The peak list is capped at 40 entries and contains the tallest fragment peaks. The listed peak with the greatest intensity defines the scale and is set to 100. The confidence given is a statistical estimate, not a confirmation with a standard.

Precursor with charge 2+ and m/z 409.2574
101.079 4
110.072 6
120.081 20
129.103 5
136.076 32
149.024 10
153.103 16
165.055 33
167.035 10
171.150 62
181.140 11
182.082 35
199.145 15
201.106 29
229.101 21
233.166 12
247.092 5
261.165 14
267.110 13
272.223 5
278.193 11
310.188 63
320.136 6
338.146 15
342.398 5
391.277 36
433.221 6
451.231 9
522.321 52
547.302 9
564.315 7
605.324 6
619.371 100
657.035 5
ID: VVPMLPR(+6.02) [very high]
Calculated monoisotopic mass: 816.4987 Da | Precursor error: +1.9 ppm | Matched intensity: 60% | Cleavages seen: 5 of 6
Peak identities:
101.079 4 unassigned
110.072 6 unassigned
120.081 20 unassigned
129.103 5 unassigned
136.076 32 unassigned
149.024 10 unassigned
153.103 16 unassigned
165.055 33 unassigned
167.035 10 unassigned
171.150 62 a(2)+
181.140 11 y(1)+
182.082 35 unassigned
199.145 15 b(2)+
201.106 29 PM-CO internal
229.101 21 PM internal
233.166 12 unassigned
247.092 5 unassigned
261.165 14 y(2)-NH3+
267.110 13 unassigned
272.223 5 unassigned
278.193 11 y(2)+
310.188 63 y(5)++
320.136 6 unassigned
338.146 15 unassigned
342.398 5 unassigned
391.277 36 y(3)+
433.221 6 unassigned
451.231 9 unassigned
522.321 52 y(4)+
547.302 9 unassigned
564.315 7 unassigned
605.324 6 unassigned
619.371 100 y(5)+
657.035 5 unassigned

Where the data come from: Sample species: Homo sapiens. Sample conditions: strain: MKN-74; material: cells; health: stomach cancer; fraction: fraction 7. Enzyme: trypsin. Spectra were acquired by HCD fragmentation; the instrument was Q Exactive.